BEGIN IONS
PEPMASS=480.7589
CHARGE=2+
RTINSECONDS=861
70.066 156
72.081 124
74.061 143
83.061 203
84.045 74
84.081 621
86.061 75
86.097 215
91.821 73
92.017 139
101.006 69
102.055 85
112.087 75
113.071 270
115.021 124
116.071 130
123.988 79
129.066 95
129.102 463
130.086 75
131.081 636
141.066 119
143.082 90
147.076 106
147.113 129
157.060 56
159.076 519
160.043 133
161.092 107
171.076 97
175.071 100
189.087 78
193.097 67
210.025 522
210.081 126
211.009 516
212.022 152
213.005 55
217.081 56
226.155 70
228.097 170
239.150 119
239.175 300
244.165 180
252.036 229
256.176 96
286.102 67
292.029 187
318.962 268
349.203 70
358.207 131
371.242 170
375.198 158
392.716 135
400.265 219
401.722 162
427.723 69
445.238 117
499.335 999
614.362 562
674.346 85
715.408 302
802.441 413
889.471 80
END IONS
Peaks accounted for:
m/z 147.113: y1
m/z 244.165: y2
m/z 400.265: y3
m/z 499.335: y4
m/z 614.362: y5
m/z 715.408: y6
m/z 358.207: y6^2+
m/z 802.441: y7
m/z 401.722: y7^2+
m/z 889.471: y8
m/z 445.238: y8^2+
m/z 159.076: b2
m/z 129.102: y1-18
m/z 130.086: y1-17
m/z 226.155: y2-18
m/z 349.203: y6-18^2+
m/z 392.716: y7-18^2+
m/z 141.066: b2-18
m/z 228.097: b3-18
m/z 131.081: a2
m/z 147.076: int(SS-28)
m/z 157.060: int(SS-18)
m/z 161.092: int(ST-28)
m/z 171.076: int(ST-18)
m/z 175.071: int(SS)
m/z 189.087: int(ST)
m/z 217.081: int(TD)
m/z 256.176: int(VR)
m/z 70.066: immonium P
m/z 72.081: immonium V
m/z 74.061: immonium T
m/z 84.081: immonium K-17
m/z 112.087: immonium R-17
Call: ASSTDVRPK (99%)
Monoisotopic mass: 959.5036 Da
Explained intensity: 60%
Cleavages seen: 8 of 8
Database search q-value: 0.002
Protein's organism: Mycolicibacterium smegmatis

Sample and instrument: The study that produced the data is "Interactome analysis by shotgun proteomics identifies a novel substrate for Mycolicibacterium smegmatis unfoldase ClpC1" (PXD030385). Sample: Mycolicibacterium smegmatis MC2 155. Experimental condition: strain: MC2155; treatment: anti-FLAG co-immunoprecipitation. The proteins were cleaved with trypsin. MS/MS acquired on Q Exactive.